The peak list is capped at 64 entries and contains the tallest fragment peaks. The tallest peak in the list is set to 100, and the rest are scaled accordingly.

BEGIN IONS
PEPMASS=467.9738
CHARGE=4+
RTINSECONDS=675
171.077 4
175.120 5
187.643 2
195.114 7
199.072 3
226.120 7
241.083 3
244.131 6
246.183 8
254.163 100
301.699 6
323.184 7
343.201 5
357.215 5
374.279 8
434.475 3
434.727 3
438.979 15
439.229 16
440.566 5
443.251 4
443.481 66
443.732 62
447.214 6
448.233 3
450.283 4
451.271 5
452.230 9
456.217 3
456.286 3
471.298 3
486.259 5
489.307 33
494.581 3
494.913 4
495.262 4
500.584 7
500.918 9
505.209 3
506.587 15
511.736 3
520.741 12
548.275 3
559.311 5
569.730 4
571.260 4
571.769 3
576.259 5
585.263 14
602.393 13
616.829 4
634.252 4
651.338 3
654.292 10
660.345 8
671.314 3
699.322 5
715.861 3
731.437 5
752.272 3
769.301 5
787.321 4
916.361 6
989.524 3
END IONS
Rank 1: RPS[Phospho]ESDKEEELDKVK - 75% / RPSES[Phospho]DKEEELDKVK - 20%
The peaks do not settle the modification site.
From protein: A-kinase anchor protein 12 (Akap12, Q9WTQ5); Observed mass: 1867.866 Da
Fragment matches, assuming the first: y3++ at 187.643, internal-DK at 244.131, y2 at 246.183, b2 at 254.163, y5++ at 301.699, b3-H3PO4 at 323.184, internal-DKV at 343.201, y6-H2O++ at 357.215, y3 at 374.279, y11+++ at 440.566, precursor-H3PO4++++ at 443.481, precursor-H3PO4++++ isotope at 443.732, b4-H3PO4 at 452.230, b8-H3PO4++ at 456.217, internal-LDKV at 456.286, y4-H2O at 471.298, y8-H2O++ at 486.259, y4 at 489.307, y8++ at 495.262, b8++ at 505.209, b9-H3PO4++ at 520.741, y9++ at 559.311, b9++ at 569.730, b10-H3PO4++ at 585.263, y5 at 602.393, y10++ at 616.829, b10++ at 634.252, y11-H2O++ at 651.338, b6-H3PO4 at 654.292, y11++ at 660.345, b12-H3PO4++ at 699.322, y12-H2O++ at 715.861, y6 at 731.437, b6 at 752.272, y8 at 989.524

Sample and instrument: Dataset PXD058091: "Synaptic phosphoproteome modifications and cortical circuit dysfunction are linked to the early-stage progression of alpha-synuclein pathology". The sample was sourced from Mus musculus. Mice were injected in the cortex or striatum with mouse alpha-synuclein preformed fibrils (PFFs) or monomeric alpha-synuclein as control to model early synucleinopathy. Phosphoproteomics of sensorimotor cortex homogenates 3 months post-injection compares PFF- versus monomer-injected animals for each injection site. Digestion protease: trypsin. Acquisition details: instrument Orbitrap Fusion Lumos, fragmentation HCD.